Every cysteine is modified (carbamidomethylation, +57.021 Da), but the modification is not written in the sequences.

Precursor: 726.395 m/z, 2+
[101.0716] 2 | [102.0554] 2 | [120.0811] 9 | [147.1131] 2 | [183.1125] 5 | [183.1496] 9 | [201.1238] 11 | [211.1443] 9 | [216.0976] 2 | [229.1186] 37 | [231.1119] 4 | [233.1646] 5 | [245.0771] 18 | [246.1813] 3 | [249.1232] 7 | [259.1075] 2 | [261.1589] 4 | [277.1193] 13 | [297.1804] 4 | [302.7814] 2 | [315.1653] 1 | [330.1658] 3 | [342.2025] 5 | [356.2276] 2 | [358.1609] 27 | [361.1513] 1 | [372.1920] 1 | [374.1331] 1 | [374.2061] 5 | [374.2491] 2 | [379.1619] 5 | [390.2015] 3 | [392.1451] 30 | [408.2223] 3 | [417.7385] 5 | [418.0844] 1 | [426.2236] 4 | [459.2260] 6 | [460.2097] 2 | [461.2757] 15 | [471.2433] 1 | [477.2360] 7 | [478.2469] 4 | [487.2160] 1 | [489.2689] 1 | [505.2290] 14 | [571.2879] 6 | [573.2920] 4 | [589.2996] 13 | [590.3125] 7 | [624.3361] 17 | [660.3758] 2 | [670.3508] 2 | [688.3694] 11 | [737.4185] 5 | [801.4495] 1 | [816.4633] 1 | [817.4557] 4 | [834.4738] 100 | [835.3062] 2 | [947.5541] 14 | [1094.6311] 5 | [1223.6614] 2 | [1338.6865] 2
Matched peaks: 147.1131 = y1 +K, 246.1813 = y2 +V, 461.2757 = y4 +SQ, 624.3361 = y5 +Y, 737.4185 = y6 +I, 834.4738 = y7 +P, 417.7385 = y7^2, 947.5541 = y8 +L, 1094.6311 = y9 +F, 1223.6614 = y10 +E, 1338.6865 = y11 +D, 229.1186 = b2 +LD, 358.1609 = b3 +E, 505.2290 = b4 +F, 356.2276 = y3-H2O, 816.4633 = y7-H2O, 817.4557 = y7-NH3, 487.2160 = b4-H2O, 201.1238 = a2, 330.1658 = a3, 477.2360 = a4, 183.1496 = internal LP-CO, 211.1443 = internal LP, 216.0976 = internal SQ, 233.1646 = internal FL-CO, 245.0771 = internal DE, 249.1232 = internal EF-CO, 259.1075 = internal EF-H2O, 261.1589 = internal FL, 277.1193 = internal EF, 315.1653 = internal SQV, 361.1513 = internal YSQ-H2O, 372.1920 = internal EFL-H2O, 374.1331 = internal DEF-H2O, 374.2061 = internal PIY, 379.1619 = internal YSQ, 390.2015 = internal EFL, 392.1451 = internal DEF, 589.2996 = internal PIYSQ, 688.3694 = internal PIYSQV, 101.0716 = Q immonium, 102.0554 = E immonium, 120.0811 = F immonium
Rank 1: LDEFLPIYSQVK - 0.99
Modified residues: none; Calculated monoisotopic mass: 1450.7708 Da; Bonds covered: 10 of 11; Order not fixed by the main ion series: S9-Q10

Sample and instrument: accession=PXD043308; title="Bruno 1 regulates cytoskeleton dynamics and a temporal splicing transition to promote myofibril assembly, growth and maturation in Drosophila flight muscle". The sample derives from Drosophila melanogaster. Sample details: material: flight muscle. The protein sample was treated with trypsin for digestion. Precursors were fragmented using HCD; instrument: Q Exactive HF.